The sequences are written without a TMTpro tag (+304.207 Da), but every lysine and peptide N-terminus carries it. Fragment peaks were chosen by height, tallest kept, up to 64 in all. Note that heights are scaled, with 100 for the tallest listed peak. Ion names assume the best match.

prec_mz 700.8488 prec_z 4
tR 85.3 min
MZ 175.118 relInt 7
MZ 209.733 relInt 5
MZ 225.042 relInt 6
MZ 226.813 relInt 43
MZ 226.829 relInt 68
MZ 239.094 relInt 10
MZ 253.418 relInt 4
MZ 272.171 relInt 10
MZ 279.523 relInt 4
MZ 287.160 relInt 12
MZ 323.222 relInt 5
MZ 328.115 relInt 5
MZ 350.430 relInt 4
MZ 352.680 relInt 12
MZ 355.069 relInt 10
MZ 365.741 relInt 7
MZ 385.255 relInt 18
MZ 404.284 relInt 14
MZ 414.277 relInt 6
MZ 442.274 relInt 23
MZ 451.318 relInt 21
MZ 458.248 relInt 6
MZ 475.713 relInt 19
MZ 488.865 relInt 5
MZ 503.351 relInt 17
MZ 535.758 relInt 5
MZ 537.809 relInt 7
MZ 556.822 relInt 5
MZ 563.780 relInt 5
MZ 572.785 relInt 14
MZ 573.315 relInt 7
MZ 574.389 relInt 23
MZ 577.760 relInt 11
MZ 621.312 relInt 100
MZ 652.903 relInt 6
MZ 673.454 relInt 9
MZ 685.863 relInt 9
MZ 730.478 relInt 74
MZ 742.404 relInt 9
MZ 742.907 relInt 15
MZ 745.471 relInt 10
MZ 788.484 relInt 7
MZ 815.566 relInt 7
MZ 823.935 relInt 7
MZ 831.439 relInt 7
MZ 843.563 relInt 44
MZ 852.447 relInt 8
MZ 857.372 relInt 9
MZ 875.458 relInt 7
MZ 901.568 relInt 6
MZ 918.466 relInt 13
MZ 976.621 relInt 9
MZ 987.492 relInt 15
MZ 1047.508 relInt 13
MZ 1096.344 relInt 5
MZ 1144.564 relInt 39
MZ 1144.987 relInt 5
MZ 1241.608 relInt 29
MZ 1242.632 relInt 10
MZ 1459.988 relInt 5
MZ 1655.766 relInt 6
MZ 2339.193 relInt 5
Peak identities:
y1 +R 175.118
y7++ 556.822
y9++ +EE 685.863
y10++ +L 742.404
y11++ +Y 823.935
y12++ +G 852.447
b1 +H 442.274
b2 +M 573.315
b2++ 287.160
b3++ +M 352.680
b5++ +MD 475.713
b7++ +FG 577.760
a1 414.277
y10++ isotope 742.907
Rank 1: HMMMDFGYLEETFEAGKR, 0.90
PTMs: only the fixed ones; Formula: C112[13C]14H192N26[15N]4O35S3; Calculated monoisotopic mass: 2799.3680 Da; Precursor mass error: -0.7 ppm; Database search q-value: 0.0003; Neutral mass: 2799.366 Da; Order taken from the database: M4-D5, T12-K17

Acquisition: The peptides come from proteins digested with trypsin. Tandem mass spectra were obtained on Orbitrap Fusion Lumos.